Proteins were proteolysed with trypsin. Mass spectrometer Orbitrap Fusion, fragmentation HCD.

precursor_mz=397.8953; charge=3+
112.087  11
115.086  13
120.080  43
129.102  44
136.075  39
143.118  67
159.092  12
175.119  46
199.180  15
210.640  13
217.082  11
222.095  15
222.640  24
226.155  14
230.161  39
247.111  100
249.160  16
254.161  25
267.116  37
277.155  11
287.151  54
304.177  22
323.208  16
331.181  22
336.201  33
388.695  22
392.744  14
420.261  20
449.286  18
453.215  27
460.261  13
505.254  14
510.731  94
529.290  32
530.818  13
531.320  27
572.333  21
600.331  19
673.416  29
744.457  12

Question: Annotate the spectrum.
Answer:
| m/z | ion |
|---|---|
| 175.12 | y1 |
| 230.16 | y3++ |
| 336.20 | y5++ |
| 392.74 | y6++ |
| 449.29 | y7++ |
| 530.82 | y8++ |
| 267.12 | a2 |
| 112.09 | imm. R-NH3 |
| 136.08 | imm. Y |

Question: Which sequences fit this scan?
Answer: MYLLPDKRR (99%)

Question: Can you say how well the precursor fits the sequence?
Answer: +3.9 ppm, based on a calculated m/z of 397.8937.

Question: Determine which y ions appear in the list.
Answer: y1, y3, y5, y6, y7 and y8.

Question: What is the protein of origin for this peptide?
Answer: Extended synaptotagmin-2 (ESYT2, A0FGR8), residues 827 to 835.